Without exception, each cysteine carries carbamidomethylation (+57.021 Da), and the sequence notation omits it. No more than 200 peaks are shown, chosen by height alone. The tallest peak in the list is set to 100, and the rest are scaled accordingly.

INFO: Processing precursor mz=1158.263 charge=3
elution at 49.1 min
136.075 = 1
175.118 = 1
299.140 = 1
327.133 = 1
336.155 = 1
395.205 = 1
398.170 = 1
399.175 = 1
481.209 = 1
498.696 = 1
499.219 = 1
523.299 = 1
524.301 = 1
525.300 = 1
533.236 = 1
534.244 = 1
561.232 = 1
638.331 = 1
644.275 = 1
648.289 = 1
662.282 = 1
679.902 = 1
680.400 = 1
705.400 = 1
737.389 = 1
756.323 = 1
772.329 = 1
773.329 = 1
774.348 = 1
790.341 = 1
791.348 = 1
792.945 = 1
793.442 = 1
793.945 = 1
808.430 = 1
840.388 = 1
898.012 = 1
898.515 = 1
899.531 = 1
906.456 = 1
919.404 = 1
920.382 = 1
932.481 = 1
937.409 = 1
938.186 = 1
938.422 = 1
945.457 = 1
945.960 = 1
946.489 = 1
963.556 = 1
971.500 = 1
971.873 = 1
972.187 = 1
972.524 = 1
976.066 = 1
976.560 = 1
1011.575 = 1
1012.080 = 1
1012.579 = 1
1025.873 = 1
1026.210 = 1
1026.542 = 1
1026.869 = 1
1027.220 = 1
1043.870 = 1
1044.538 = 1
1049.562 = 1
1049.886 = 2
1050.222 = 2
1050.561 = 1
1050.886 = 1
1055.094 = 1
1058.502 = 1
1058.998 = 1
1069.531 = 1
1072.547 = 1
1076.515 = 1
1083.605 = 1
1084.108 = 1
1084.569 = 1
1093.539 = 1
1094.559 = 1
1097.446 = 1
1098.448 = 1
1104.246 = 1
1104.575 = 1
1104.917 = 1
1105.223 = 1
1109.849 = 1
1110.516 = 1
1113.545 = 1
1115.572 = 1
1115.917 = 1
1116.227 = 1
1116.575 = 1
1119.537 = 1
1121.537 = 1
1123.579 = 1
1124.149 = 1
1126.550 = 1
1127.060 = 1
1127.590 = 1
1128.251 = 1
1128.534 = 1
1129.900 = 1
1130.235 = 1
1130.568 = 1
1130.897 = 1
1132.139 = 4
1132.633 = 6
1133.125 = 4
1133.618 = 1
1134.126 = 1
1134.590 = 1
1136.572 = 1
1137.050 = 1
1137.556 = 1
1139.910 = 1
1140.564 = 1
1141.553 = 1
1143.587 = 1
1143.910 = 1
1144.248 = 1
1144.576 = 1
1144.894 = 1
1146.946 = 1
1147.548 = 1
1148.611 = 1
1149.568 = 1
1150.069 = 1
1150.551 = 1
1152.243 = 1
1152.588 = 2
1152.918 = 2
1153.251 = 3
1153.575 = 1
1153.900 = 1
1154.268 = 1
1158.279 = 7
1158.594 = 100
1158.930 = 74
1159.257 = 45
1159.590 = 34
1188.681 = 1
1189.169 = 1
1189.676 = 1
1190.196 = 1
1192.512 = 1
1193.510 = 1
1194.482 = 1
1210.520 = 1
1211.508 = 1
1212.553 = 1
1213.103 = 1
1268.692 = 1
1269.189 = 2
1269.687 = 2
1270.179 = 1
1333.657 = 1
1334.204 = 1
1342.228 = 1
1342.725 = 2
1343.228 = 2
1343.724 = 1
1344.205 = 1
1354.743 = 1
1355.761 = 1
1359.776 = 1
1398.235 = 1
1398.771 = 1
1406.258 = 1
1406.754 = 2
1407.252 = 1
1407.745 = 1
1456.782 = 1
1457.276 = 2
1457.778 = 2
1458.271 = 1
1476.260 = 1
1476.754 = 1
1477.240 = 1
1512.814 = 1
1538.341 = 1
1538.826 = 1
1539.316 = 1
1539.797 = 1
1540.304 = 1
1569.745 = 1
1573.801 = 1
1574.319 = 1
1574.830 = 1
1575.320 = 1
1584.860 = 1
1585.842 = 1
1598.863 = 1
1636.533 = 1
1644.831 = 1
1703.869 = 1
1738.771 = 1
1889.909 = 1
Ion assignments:
| m/z | ion |
|---|---|
| 175.12 | y1 +R |
| 395.21 | y3 +GY |
| 523.30 | y4 +K |
| 638.33 | y5 +D |
| 737.39 | y6 +V |
| 808.43 | y7 +A |
| 1049.56 | y9 +QL |
| 679.90 | y12++ +PLV |
| 1584.86 | y14 +PE |
| 792.95 | y14++ |
| 898.01 | y16++ +PI |
| 976.07 | y17++ +R |
| 1011.58 | y18++ +A |
| 1055.09 | y19++ +S |
| 1083.61 | y20++ +G |
| 1132.14 | y21++ +P |
| 1188.68 | y22++ +L |
| 1268.69 | y23++ +C |
| 1342.23 | y24++ +F |
| 1406.26 | y25++ +Q |
| 1456.78 | y26++ +T |
| 1025.87 | y27+++ +Y |
| 1573.80 | y28++ +A |
| 327.13 | b2 +YY |
| 398.17 | b3 +A |
| 561.23 | b4 +Y |
| 662.28 | b5 +T |
| 790.34 | b6 +Q |
| 937.41 | b7 +F |
| 1097.45 | b8 +C |
| 1210.52 | b9 +L |
| 1539.80 | b27++ |
| 644.28 | b5-H2O |
| 772.33 | b6-H2O |
| 919.40 | b7-H2O |
| 920.38 | b7-NH3 |
| 1192.51 | b9-H2O |
| 1193.51 | b9-NH3 |
| 299.14 | a2 |
| 533.24 | a4 |
| 1152.24 | precursor-H2O+++ |
| 1152.59 | precursor-NH3+++ |
| 336.16 | int AYT |
| 499.22 | int YAYT |
| 136.08 | immonium Y |
| 399.18 | b3 iso1 |
| 524.30 | y4 iso1 |
| 534.24 | a4 iso1 |
| 680.40 | y12++ iso1 |
| 773.33 | b6-H2O iso1 |
| 791.35 | b6 iso1 |
| 793.44 | y14++ iso1 |
| 793.95 | y14++ iso2 |
| 898.52 | y16++ iso1 |
| 976.56 | y17++ iso1 |
| 1012.08 | y18++ iso1 |
| 1012.58 | y18++ iso2 |
| 1084.11 | y20++ iso1 |
| 1098.45 | b8 iso1 |
| 1132.63 | y21++ iso1 |
| 1133.13 | y21++ iso2 |
| 1133.62 | y21++ iso3 |
| 1152.92 | precursor-NH3+++ iso1 |
| 1153.25 | precursor-NH3+++ iso2 |
| 1269.19 | y23++ iso1 |
| 1269.69 | y23++ iso2 |
| 1270.18 | y23++ iso3 |
| 1342.73 | y24++ iso1 |
| 1343.23 | y24++ iso2 |
| 1343.72 | y24++ iso3 |
| 1406.75 | y25++ iso1 |
| 1407.25 | y25++ iso2 |
| 1407.75 | y25++ iso3 |
| 1457.28 | y26++ iso1 |
| 1457.78 | y26++ iso2 |
| 1458.27 | y26++ iso3 |
| 1540.30 | b27++ iso1 |
Candidates: {"YYAYTQFCLPGSARPIPEPLVQLAVDKGYR": "very strong"}
Share of listed intensity explained: 16% | Cleavages seen: 22 of 29 | Neutral mass: 3471.767 Da | Order taken from the database: P15-I16, P17-E18, P19-V21, Q22-L23, G28-Y29

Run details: Experimental condition: run type: standard. Method used for fragmentation: HCD. Material: synthetic peptides.